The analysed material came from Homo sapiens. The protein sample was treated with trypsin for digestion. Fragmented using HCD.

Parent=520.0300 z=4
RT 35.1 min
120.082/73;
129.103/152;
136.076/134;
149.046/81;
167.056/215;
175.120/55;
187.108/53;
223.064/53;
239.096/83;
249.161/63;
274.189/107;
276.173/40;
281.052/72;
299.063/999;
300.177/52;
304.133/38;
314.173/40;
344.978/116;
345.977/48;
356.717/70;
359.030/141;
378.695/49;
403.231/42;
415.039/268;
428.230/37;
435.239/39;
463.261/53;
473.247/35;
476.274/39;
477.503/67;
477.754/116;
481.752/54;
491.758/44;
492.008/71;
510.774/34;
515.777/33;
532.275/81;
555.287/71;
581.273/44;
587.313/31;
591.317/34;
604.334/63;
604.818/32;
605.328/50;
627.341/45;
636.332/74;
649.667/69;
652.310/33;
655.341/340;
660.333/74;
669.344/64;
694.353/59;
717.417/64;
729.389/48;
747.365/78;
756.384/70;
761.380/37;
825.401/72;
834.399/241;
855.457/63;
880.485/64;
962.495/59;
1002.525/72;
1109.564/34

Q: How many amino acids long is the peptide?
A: Length: 17 residues.

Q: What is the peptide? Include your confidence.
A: IGHRYIEVFKSSQEEVR
Estimated probability: 0.99

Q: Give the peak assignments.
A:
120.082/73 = Imm-F;
129.103/152 = ?;
136.076/134 = Imm-Y;
149.046/81 = ?;
167.056/215 = ?;
175.120/55 = y1;
187.108/53 = ?;
223.064/53 = ?;
239.096/83 = ?;
249.161/63 = ?;
274.189/107 = y2;
276.173/40 = ?;
281.052/72 = ?;
299.063/999 = ?;
300.177/52 = ?;
304.133/38 = ?;
314.173/40 = b5++;
344.978/116 = ?;
345.977/48 = ?;
356.717/70 = ?;
359.030/141 = ?;
378.695/49 = ?;
403.231/42 = y3;
415.039/268 = ?;
428.230/37 = ?;
435.239/39 = b7++;
463.261/53 = ?;
473.247/35 = ?;
476.274/39 = ?;
477.503/67 = y15++++;
477.754/116 = y15++++ isotope;
481.752/54 = y8++;
491.758/44 = y16++++;
492.008/71 = y16++++ isotope;
510.774/34 = ?;
515.777/33 = p-NH3++++;
532.275/81 = y4;
555.287/71 = y9++;
581.273/44 = ?;
587.313/31 = ?;
591.317/34 = ?;
604.334/63 = ?;
604.818/32 = y10++;
605.328/50 = ?;
627.341/45 = b5;
636.332/74 = y15+++;
649.667/69 = ?;
652.310/33 = ?;
655.341/340 = y16+++;
660.333/74 = y5;
669.344/64 = y11++;
694.353/59 = ?;
717.417/64 = ?;
729.389/48 = ?;
747.365/78 = y6;
756.384/70 = ?;
761.380/37 = ?;
825.401/72 = ?;
834.399/241 = y7;
855.457/63 = ?;
880.485/64 = ?;
962.495/59 = y8;
1002.525/72 = ?;
1109.564/34 = y9